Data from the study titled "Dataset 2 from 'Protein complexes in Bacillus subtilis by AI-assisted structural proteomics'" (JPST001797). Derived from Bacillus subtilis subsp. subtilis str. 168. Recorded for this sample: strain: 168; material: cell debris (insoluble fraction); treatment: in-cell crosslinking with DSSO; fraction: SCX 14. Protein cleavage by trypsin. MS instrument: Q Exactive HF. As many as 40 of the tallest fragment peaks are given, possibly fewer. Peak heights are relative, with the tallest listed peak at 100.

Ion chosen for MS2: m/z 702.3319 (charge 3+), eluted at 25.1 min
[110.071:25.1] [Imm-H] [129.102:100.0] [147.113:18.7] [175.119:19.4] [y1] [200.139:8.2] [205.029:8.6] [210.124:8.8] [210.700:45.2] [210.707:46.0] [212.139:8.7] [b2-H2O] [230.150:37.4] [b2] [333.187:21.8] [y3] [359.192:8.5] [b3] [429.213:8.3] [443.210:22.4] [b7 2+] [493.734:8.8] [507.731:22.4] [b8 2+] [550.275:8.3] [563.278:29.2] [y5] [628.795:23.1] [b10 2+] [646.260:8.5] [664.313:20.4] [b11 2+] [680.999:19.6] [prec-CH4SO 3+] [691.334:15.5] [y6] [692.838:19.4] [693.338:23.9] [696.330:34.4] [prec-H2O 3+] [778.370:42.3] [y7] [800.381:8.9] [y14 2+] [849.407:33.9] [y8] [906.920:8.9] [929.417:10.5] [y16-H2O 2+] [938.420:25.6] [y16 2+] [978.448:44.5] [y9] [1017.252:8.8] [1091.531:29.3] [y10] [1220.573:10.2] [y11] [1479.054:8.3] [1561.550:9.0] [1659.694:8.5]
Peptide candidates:
1. TKEM[Oxidation]LEHELEASQTEGTR, 0.99
Mods: oxidation on M4
Theoretical neutral mass: 2103.9743 Da
Share of listed intensity explained: 59%
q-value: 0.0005
Source protein: Probable 6-phospho-beta-glucosidase (licH, P46320)
Position in protein: 263-280
Species: Bacillus subtilis